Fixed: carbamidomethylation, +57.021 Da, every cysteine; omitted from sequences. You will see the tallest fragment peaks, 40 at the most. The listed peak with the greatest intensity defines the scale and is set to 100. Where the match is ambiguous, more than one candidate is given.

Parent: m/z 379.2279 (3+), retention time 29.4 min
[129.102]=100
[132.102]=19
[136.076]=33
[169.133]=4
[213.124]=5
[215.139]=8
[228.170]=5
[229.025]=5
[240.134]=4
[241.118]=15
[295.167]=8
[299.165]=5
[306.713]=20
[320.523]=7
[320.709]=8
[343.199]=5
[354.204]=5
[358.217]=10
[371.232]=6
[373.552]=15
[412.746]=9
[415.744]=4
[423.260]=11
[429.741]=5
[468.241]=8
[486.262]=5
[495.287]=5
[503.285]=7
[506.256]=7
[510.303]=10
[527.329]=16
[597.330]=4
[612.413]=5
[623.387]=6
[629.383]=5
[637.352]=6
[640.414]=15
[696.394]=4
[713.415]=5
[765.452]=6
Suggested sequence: KEIKDVKYL (prob. 99%)
Modifications: none
Elemental formula: C53H90N12O15
Calculated mass: 1134.6649 Da
Matched intensity: 38%
Protein match: Cell adhesion molecule 2 (CADM2, Q8N3J6)
Taxon: Homo sapiens
Peak annotations:
132.10	y(1)
295.17	y(2)
423.26	y(3)
637.35	y(5)
765.45	y(6)
371.23	b(3)
713.42	b(6)
495.29	y(8)-H2O++
240.13	b(2)-H2O
241.12	b(2)-NH3
354.20	b(3)-NH3
597.33	b(5)-NH3
299.17	b(5)-NH3++
696.39	b(6)-NH3
412.75	b(7)-NH3++
373.55	p-NH3+++
343.20	internal-KDV
136.08	Y immonium

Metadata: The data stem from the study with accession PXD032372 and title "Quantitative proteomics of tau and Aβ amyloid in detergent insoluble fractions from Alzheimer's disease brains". Sample species: Homo sapiens. Digestion was done with Lys-N. MS2 spectra: HCD, acquired on Orbitrap Eclipse.